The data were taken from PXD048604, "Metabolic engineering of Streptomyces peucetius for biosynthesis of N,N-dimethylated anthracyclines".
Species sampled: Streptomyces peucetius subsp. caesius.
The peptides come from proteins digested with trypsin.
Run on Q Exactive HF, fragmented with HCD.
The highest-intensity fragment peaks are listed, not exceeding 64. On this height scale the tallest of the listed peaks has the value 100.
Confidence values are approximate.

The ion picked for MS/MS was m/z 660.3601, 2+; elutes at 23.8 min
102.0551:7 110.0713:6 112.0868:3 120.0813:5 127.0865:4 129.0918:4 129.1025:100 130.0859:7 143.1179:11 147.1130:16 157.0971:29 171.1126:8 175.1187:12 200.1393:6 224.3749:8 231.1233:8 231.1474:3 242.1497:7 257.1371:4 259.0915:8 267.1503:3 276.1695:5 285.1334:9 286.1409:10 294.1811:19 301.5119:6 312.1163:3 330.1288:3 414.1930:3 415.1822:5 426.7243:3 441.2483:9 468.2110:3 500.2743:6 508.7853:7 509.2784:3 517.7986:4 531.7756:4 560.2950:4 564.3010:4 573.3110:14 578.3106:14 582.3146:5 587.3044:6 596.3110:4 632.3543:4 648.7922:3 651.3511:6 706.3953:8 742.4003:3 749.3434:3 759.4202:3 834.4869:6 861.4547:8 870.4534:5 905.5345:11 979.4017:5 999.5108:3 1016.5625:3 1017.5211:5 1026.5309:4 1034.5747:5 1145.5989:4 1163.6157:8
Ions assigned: {"y1": 147.1130, "y2": 294.1811, "y3": 441.2483, "y4": 578.3106, "y5": 706.3953, "y6": 834.4869, "y7": 905.5345, "y8": 1034.5747, "y8^2": 517.7986, "y9": 1163.6157, "y9^2": 582.3146, "b2": 157.0971, "b3": 286.1409, "b4": 415.1822, "b7": 742.4003, "b9": 1026.5309, "b10^2": 587.3044, "y1-NH3": 130.0859, "y2-H2O": 276.1695, "y4-H2O": 560.2950, "y8-H2O": 1016.5625, "y8-H2O^2": 508.7853, "y8-NH3^2": 509.2784, "y9-H2O": 1145.5989, "y9-H2O^2": 573.3110, "b5-H2O": 468.2110, "b6-H2O": 596.3110, "b8-H2O": 861.4547, "a2": 129.1025, "parent-H2O^2": 651.3511, "AK internal": 200.1393, "HF-CO internal": 257.1371, "EE internal": 259.0915, "HF internal": 285.1334, "EEA-H2O internal": 312.1163, "EEA internal": 330.1288, "imm(E)": 102.0551, "imm(H)": 110.0713, "imm(F)": 120.0813}
Matches:
1. GVEEAKKHFFK, 0.99
Modified residues: none; Molecular formula: C62H94N16O16; Stretches of unproven order: G1-V2